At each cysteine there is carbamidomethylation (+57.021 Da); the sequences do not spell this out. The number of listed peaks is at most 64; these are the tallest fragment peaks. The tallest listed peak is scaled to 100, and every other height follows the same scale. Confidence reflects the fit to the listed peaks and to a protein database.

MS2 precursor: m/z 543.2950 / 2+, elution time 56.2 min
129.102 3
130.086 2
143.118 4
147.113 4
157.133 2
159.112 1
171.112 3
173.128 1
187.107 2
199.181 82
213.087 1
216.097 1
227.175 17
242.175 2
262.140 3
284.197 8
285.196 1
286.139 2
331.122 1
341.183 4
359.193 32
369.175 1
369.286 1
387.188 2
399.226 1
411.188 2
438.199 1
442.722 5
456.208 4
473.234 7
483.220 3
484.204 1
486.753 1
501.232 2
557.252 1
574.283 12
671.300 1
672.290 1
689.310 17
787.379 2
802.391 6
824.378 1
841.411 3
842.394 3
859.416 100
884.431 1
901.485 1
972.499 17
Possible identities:
- IIGIDTNPDK [99%]
Calculated monoisotopic mass: 1084.5764 Da
Matched intensity: 91%
Bonds covered: 9 of 9
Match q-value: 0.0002
Protein: S-(hydroxymethyl)glutathione dehydrogenase (RvY_14921-1, A0A1D1VUH5)
Location: 227-236
Protein's organism: Ramazzottius varieornatus
Observed mass: 1084.575 Da
What each peak is:
129.102 3 y1-H2O+
130.086 2 y1-NH3+
143.118 4 int. IG-CO
147.113 4 y1+
157.133 2 ?
159.112 1 ?
171.112 3 int. IG
173.128 1 ?
187.107 2 ?
199.181 82 a2+
213.087 1 int. PD
216.097 1 int. TN
227.175 17 b2+
242.175 2 ?
262.140 3 y2+
284.197 8 b3+
285.196 1 ?
286.139 2 int. GID
331.122 1 int. DTN
341.183 4 y3-H2O+
359.193 32 y3+
369.175 1 ?
369.286 1 ?
387.188 2 int. GIDT
399.226 1 int. IGID
411.188 2 ?
438.199 1 ?
442.722 5 ?
456.208 4 y4-NH3+
473.234 7 y4+
483.220 3 ?
484.204 1 ?
486.753 1 y9++
501.232 2 ?
557.252 1 y5-NH3+
574.283 12 y5+
671.300 1 y6-H2O+
672.290 1 ?
689.310 17 y6+
787.379 2 ?
802.391 6 y7+
824.378 1 ?
841.411 3 y8-H2O+
842.394 3 y8-NH3+
859.416 100 y8+
884.431 1 ?
901.485 1 ?
972.499 17 y9+

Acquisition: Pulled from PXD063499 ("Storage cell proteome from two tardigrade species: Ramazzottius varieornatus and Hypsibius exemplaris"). The study's record names Ramazzottius varieornatus and Hypsibius exemplaris. Sample details: material: storage cells; treatment: starved 48 h. Digestion was done with trypsin. The instrument in this experiment was Orbitrap Exploris 480; ions were fragmented by HCD.